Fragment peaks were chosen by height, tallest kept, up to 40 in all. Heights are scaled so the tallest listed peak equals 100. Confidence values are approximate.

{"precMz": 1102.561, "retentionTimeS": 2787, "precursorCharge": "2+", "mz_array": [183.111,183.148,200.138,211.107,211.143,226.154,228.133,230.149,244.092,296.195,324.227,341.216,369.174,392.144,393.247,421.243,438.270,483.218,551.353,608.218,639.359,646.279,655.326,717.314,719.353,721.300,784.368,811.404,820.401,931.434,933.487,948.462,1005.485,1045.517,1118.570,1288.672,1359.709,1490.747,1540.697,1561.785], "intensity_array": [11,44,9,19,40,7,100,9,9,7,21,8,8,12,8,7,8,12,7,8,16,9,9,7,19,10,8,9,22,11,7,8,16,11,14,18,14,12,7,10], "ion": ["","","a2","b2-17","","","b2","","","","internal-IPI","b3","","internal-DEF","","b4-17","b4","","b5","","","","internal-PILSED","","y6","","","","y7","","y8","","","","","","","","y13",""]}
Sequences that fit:
- LNIPILSEDEFITKLNESE | 0.90
PTMs: none
Elemental formula: C98H158N22O35
Calculated monoisotopic mass: 2203.1260 Da
Explained intensity: 43%
Bond coverage: 8 of 18
Organism: Flavobacterium johnsoniae
Observed mass: 2203.107 Da
Order not fixed by the main ion series: L1-N2, S7-F11, K14-E19

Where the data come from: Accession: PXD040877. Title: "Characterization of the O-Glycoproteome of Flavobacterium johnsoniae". Organism: Flavobacterium johnsoniae UW101. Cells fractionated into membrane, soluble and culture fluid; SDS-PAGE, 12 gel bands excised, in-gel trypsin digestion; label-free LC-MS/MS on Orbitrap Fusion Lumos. Conditions of this sample: strain: UW101; material: soluble fraction; extract: SDS-PAGE gel bands, trypsin digest. Proteins were cut into peptides with trypsin. Run on Orbitrap Fusion Lumos.